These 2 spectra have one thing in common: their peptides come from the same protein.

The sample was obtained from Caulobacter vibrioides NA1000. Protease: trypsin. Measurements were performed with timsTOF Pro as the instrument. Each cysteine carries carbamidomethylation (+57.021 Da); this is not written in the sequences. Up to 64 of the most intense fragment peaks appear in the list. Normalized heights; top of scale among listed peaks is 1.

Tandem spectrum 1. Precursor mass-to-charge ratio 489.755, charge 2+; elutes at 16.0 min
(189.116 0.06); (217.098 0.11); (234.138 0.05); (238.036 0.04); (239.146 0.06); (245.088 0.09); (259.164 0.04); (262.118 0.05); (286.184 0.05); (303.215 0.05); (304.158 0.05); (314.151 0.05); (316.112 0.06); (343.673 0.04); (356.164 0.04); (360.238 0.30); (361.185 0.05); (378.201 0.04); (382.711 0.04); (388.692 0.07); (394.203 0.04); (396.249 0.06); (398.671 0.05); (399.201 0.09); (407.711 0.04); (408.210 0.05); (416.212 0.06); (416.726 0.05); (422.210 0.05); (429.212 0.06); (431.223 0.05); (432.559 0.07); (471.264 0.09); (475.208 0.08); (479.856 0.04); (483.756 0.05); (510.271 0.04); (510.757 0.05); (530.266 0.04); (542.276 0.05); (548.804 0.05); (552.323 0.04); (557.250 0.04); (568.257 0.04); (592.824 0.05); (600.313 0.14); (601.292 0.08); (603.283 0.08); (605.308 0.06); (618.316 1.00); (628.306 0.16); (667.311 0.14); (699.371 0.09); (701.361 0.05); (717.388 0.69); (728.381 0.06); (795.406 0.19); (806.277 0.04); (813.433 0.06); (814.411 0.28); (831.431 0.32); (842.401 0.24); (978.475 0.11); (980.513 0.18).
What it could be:
1. FNVEEGKR, 99%
Fragment matches: b2-NH3 = 245.09, b2 = 262.12, y2-NH3 = 286.18, y2 = 303.22, int(EEG) = 316.11, y3 = 360.24, b3 = 361.19, y7-NH3++ = 407.71, y7++ = 416.21, y4-H2O = 471.26, y5-H2O = 600.31, y5-NH3 = 601.29, y5 = 618.32, y6-H2O = 699.37, y6 = 717.39, y7-H2O = 813.43, y7-NH3 = 814.41, y7 = 831.43

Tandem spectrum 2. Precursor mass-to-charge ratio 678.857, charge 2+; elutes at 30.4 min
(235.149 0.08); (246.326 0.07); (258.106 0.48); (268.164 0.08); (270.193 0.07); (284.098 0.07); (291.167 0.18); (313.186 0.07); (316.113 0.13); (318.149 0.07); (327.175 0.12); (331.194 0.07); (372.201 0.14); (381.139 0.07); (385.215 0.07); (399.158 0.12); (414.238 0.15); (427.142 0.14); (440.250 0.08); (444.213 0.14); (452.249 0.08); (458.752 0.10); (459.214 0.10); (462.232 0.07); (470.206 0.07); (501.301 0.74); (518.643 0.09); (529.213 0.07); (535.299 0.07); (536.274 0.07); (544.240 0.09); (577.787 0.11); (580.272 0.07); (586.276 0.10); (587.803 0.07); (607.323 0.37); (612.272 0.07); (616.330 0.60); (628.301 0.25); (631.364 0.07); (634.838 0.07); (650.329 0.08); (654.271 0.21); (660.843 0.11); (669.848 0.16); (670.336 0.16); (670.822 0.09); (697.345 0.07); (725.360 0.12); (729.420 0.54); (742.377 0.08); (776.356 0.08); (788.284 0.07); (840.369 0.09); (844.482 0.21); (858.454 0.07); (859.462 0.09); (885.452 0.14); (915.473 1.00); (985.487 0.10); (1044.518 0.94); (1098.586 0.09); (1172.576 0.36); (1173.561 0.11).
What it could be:
1. ALQEGEIDPIGSK, 99%
Fragment matches: int(QE) = 258.11, int(PIG) = 268.16, y3 = 291.17, b3 = 313.19, int(EGE) = 316.11, y5 = 501.30, y11-H2O++ = 577.79, y6 = 616.33, b6 = 628.30, parent-H2O++ = 669.85, parent-NH3++ = 670.34, y7 = 729.42, y8 = 858.45, y9 = 915.47, y10 = 1044.52, y11 = 1172.58

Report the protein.
DNA-binding transcriptional regulator NtrC (tacA, A0A0H3CC96).

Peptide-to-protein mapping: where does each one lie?
ALQEGEIDPIGSK (259-271), FNVEEGKR (333-340).

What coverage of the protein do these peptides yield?
Coverage: 21 of 488 residues, 4%.